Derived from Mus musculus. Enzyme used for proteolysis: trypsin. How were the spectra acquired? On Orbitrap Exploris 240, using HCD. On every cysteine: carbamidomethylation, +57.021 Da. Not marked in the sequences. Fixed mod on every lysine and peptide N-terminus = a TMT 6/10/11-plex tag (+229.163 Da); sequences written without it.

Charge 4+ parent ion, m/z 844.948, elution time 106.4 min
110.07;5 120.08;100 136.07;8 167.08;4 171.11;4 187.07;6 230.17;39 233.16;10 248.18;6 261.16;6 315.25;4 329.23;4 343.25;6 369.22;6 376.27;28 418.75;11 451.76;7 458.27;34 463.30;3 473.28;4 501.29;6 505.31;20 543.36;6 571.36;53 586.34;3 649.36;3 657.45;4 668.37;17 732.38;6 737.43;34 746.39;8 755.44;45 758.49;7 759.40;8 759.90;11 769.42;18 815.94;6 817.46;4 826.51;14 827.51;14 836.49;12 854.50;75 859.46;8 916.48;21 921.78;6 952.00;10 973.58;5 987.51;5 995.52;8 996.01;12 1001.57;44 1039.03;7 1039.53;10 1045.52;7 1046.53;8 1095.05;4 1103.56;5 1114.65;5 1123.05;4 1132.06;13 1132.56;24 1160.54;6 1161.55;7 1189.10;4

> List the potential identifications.
IDIPSVFIGESSANSLKDEFTYEK 99%

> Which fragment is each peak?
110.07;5[unknown] 120.08;100[immonium F] 136.07;8[immonium Y] 167.08;4[unknown] 171.11;4[internal IG] 187.07;6[internal GE] 230.17;39[whole tag] 233.16;10[internal FI-CO] 248.18;6[unknown] 261.16;6[internal FI] 315.25;4[a1] 329.23;4[unknown] 343.25;6[b1] 369.22;6[unknown] 376.27;28[y1] 418.75;11[unknown] 451.76;7[unknown] 458.27;34[b2] 463.30;3[unknown] 473.28;4[internal KD] 501.29;6[unknown] 505.31;20[y2] 543.36;6[a3] 571.36;53[b3] 586.34;3[unknown] 649.36;3[unknown] 657.45;4[unknown] 668.37;17[y3] 732.38;6[unknown] 737.43;34[b5-H2O] 746.39;8[unknown] 755.44;45[b5] 758.49;7[unknown] 759.40;8[y8++] 759.90;11[y8++ isotope] 769.42;18[y4] 815.94;6[y9++] 817.46;4[unknown] 826.51;14[a6] 827.51;14[a6 isotope] 836.49;12[b6-H2O] 854.50;75[b6] 859.46;8[y10++] 916.48;21[y5] 921.78;6[unknown] 952.00;10[y12++] 973.58;5[a7] 987.51;5[unknown] 995.52;8[y13++] 996.01;12[y13++ isotope] 1001.57;44[b7] 1039.03;7[y14++] 1039.53;10[y14++ isotope] 1045.52;7[y6] 1046.53;8[y6 isotope] 1095.05;4[y15-NH3++] 1103.56;5[y15++] 1114.65;5[b8] 1123.05;4[y16-H2O++] 1132.06;13[y16++] 1132.56;24[y16++ isotope] 1160.54;6[y7] 1161.55;7[y7 isotope] 1189.10;4[unknown]

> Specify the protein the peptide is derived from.
E3 ubiquitin-protein ligase RNF13 (Rnf13, O54965), residues 143 to 166.

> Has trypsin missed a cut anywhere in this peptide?
Total missed: 1 (after K17).